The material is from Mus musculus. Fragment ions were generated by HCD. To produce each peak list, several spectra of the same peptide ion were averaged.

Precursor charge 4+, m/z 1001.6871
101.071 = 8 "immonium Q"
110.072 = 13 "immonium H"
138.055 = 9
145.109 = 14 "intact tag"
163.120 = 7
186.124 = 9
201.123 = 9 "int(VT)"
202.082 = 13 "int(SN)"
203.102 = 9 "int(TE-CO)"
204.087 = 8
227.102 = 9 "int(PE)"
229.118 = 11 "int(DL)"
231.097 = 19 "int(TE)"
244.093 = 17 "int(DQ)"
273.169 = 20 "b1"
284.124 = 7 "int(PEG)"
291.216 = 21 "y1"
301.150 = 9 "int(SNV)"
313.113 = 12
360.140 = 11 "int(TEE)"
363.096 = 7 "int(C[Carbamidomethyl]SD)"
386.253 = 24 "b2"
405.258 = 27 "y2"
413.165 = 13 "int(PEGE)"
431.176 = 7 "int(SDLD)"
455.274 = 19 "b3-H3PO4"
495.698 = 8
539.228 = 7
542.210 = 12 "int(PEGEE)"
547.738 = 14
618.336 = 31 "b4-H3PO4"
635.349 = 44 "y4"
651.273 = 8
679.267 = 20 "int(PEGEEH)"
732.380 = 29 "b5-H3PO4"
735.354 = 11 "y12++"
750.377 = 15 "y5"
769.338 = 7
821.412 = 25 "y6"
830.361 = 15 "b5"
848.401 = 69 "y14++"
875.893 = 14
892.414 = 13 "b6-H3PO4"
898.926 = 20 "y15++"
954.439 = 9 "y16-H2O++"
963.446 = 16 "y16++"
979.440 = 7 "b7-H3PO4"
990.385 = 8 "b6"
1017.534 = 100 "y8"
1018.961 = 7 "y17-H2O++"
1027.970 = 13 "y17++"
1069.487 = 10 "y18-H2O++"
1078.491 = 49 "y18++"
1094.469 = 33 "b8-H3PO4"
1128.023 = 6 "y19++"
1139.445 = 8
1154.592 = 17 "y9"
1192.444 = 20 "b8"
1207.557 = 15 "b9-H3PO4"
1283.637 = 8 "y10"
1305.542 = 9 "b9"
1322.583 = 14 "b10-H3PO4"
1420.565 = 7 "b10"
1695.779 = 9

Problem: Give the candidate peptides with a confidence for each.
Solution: [iTRAQ4plex]-QIS[Phospho]YNC[Carbamidomethyl]SDLDQSNVTEETPEGEEHPVADTENK[iTRAQ4plex] [99%]